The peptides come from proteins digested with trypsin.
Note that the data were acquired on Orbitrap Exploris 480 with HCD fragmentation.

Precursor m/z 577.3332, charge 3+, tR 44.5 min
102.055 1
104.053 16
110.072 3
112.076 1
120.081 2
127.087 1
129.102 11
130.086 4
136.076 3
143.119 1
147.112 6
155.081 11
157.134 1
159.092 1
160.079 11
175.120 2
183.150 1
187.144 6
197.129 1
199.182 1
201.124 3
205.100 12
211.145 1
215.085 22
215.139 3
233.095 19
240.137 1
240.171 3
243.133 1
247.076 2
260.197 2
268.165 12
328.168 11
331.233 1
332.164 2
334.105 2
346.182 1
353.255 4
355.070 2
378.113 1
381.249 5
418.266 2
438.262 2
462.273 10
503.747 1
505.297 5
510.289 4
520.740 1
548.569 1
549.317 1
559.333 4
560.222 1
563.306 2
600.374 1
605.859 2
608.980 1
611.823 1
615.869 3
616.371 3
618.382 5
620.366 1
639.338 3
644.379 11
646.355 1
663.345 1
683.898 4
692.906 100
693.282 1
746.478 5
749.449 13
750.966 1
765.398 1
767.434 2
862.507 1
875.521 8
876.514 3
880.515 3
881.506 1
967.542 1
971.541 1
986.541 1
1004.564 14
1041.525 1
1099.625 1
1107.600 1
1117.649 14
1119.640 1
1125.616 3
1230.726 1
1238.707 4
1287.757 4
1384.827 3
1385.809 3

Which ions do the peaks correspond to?
Imm-E	102.055
Imm-M	104.053
internal PG-CO	127.087
y(1)-H2O	129.102
y(1)-NH3	130.086
y(1)	147.112
internal PG	155.081
internal IP-CO	183.150
internal TI-CO	187.144
internal TI-H2O	197.129
y(4)-NH3++	201.124
a(2)	205.100
internal IP	211.145
b(2)-H2O	215.085
internal TI	215.139
b(2)	233.095
internal LE	243.133
y(2)	260.197
internal IPG	268.165
b(3)-H2O	328.168
y(3)	331.233
b(3)	346.182
internal IPGI	381.249
y(4)	418.266
y(8)++	438.262
y(13)+++	462.273
y(5)	505.297
internal PGILE	510.289
y(10)++	559.333
y(6)-H2O	600.374
y(11)++	615.869
y(11)++ iso1	616.371
y(6)	618.382
internal PGILEE	639.338
y(12)++	644.379
y(13)-H2O++	683.898
y(13)++	692.906
y(7)	746.478
y(14)++	749.449
y(8)	875.521
y(9)-H2O	986.541
y(9)	1004.564
y(10)-H2O	1099.625
y(10)	1117.649
y(11)	1230.726
y(12)	1287.757

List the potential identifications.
{"MTIPGILEEKLSSALK": "99%"}